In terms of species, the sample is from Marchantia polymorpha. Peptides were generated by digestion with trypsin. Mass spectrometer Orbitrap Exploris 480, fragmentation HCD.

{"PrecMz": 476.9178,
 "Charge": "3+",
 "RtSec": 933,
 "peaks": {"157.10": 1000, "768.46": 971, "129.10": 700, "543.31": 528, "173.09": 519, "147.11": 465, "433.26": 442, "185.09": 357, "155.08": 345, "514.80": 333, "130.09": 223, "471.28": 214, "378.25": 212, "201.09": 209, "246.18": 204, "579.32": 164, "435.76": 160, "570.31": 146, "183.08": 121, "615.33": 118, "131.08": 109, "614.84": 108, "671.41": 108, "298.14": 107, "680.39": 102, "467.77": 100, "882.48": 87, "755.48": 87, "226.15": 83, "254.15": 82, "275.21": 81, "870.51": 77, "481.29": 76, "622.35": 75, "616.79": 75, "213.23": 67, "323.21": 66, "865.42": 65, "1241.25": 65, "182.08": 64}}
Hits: {"EAAESAN(deam)GRAPVKK": "near certain"}
PTMs: deamidation on N7 | Precursor mass error: -3.7 ppm | Bonds covered: 8 of 13 | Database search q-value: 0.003 | Protein match: UBC core domain-containing protein (AXG93_2865s1030, A0A176W868) | Protein positions: 13-26 | Neutral mass: 1427.732 Da | Order not shown by the fragments: E1-A2, G8-V12
Peak labels: y1-H2O (129.10); y1-NH3 (130.09); y1 (147.11); a2 (173.09); b2-H2O (183.08); b2 (201.09); y2 (275.21); y7++ (378.25); y8++ (435.76); y9++ (471.28); y10++ (514.80); y11-H2O++ (570.31); y11++ (579.32); y12++ (614.84); y12++ M+1 (615.33); y7 (755.48); y8 (870.51)